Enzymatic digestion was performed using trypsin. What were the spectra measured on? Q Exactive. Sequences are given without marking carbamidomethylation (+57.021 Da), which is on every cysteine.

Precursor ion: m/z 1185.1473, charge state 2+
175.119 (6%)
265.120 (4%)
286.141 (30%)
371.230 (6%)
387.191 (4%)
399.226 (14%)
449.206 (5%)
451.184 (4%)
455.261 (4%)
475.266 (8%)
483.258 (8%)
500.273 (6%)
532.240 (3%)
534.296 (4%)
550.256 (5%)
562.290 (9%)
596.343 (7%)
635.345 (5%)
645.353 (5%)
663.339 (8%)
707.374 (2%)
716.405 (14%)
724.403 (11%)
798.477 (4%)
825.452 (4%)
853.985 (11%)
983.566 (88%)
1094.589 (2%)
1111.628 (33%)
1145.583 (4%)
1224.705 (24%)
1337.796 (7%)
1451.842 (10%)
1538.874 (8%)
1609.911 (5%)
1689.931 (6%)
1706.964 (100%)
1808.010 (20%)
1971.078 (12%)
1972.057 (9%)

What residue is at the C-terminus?
Arginine (R).

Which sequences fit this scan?
- ADVIYTPASNLLQPAVAAVSAAAR, probability 99%

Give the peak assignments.
175.12: y1, 265.12: int YT, 286.14: b3, 371.23: a4, 399.23: b4, 475.27: y5, 483.26: int PASNL, 534.30: a5, 562.29: b5, 596.34: int PASNLL, 635.35: a6, 663.34: b6, 716.41: y8, 853.99: y18^2, 983.57: y11, 1111.63: y12, 1145.58: b11, 1224.71: y13, 1337.80: y14, 1451.84: y15, 1538.87: y16, 1609.91: y17, 1689.93: y18-NH3, 1706.96: y18, 1808.01: y19, 1971.08: y20

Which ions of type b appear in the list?
b3, b4, b5, b6 and b11.

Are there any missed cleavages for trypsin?
The peptide contains none.

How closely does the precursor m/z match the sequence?
Theoretical m/z 1185.1448; mass error +2.1 ppm.